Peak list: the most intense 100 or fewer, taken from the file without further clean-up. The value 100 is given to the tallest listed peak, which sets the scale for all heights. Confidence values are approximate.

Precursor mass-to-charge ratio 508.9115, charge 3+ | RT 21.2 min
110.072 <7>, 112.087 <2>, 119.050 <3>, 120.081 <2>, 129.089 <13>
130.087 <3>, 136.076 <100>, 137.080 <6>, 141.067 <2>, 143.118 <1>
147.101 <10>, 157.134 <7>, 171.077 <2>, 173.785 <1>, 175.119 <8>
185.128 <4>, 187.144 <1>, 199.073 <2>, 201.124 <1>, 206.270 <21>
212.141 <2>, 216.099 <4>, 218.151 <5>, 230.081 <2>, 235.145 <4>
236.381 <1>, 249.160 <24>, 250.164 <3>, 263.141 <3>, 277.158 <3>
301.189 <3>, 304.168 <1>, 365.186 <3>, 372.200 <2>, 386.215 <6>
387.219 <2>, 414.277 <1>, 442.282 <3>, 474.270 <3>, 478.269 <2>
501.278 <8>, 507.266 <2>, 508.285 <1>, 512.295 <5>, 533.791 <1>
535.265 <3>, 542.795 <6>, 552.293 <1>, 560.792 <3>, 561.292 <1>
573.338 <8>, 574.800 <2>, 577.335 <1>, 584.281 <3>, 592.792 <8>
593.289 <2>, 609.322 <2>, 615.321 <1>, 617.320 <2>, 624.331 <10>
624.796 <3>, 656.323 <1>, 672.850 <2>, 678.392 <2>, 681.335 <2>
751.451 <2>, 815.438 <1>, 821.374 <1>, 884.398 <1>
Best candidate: YLGM[Oxidation]DNHTVIM[Oxidation]AK
Est. probability: 99%
Explained intensity: 51% | Bond coverage: 8 of 12 | Order not shown by the fragments: G3-N6, A12-K13
Assignments: imm(H) = 110.07, y1-NH3 = 130.09, imm(Y) = 136.08, imm(Y) 13C = 137.08, y2-NH3 = 201.12, y2 = 218.15, a2 = 249.16, a2 13C = 250.16, b2 = 277.16, y3-CH4SO = 301.19, y3 = 365.19, y4 = 478.27, y5 = 577.34, y11-CH4SO++ = 592.79, y11-CH4SO++ 13C = 593.29, y11++ = 624.80, y6 = 678.39, y12++ = 681.34, y7-CH4SO = 751.45, y7 = 815.44, b8-CH4SO = 884.40

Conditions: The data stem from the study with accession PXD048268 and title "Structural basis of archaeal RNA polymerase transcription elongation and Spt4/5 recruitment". Sample from Pyrococcus furiosus. Sample details: material: His-tag affinity eluate from cell lysate; genotype: His-tagged rpoD (RNA polymerase subunit D); treatment: pulldown bait: His-tagged RNA polymerase; time: 12 hours growth; medium: half-strength SME with yeast extract, peptone, pyruvate; setting: 95 °C, anaerobic. Digestion of the proteins employed trypsin. Data acquired on Q Exactive HF.